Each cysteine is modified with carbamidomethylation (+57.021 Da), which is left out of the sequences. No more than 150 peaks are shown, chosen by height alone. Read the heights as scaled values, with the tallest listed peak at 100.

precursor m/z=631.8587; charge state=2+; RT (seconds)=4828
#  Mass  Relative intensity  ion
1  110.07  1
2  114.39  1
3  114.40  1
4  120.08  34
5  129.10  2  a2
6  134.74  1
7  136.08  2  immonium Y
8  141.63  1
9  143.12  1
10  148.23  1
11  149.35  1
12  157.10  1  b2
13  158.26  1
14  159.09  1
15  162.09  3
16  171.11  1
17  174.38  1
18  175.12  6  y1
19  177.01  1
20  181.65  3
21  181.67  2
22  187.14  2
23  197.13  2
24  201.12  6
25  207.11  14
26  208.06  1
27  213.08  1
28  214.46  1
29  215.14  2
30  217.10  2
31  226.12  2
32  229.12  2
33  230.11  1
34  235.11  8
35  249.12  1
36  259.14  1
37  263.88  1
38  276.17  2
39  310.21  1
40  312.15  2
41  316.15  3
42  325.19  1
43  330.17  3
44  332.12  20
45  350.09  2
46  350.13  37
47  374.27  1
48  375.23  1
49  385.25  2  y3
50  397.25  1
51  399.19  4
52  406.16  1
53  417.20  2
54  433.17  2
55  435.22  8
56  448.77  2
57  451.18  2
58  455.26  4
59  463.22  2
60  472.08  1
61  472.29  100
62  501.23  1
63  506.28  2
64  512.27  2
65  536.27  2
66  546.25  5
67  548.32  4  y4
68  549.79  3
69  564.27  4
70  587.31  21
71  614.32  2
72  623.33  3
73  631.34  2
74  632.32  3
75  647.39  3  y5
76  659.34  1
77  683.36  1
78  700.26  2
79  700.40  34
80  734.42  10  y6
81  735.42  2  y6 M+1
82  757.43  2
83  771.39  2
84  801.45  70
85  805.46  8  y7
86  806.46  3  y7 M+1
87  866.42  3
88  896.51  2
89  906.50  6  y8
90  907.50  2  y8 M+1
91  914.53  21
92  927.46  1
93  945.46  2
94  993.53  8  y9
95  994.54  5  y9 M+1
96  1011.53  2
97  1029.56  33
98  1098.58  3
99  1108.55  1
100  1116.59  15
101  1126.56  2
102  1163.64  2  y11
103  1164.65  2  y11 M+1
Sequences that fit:
1) VGLSTASVYPLR | 0.90
Mods: none; Theoretical neutral mass: 1261.7030 Da; Intensity explained: 11%; Bond coverage: 10 of 11; Protein match: Uncharacterized protein Rv0498 (Rv0498, P9WKU1); Residues: 7-18; Species: Mycobacterium tuberculosis; Observed mass: 1261.703 Da; Residues the ladder does not order: P10-L11

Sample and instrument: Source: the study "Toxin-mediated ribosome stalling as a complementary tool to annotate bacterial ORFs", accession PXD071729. This sample is of Mycobacterium tuberculosis H37Rv origin. Protein cleavage by trypsin. Source instrument: Orbitrap Eclipse.